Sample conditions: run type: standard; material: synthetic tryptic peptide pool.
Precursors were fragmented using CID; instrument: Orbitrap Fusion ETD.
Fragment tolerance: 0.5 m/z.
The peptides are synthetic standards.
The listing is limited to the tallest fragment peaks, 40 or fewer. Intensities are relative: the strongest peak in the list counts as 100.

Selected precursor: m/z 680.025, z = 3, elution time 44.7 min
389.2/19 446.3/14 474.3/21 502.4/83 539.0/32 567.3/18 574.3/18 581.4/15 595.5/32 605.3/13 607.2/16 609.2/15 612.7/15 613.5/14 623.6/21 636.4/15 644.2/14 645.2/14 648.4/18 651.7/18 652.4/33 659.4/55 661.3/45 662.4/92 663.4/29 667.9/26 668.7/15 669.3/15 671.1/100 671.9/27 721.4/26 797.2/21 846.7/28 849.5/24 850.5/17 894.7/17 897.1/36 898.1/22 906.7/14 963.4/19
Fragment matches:
- 659.4: y11++ or b11++
- 897.1: b15++
- 595.5: b10++
- 539.0: b9++
- 846.7: b14++
- 721.4: y6
- 849.5: y7
- 797.2: b13++
- 963.4: b8
- 574.3: y5
- 446.3: y4
Proposed peptides:
- PLDHEELELLQFQVTAR, firm, 99%
PTMs: none | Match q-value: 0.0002 | Order not fixed by the main ion series: P1-E8, A16-R17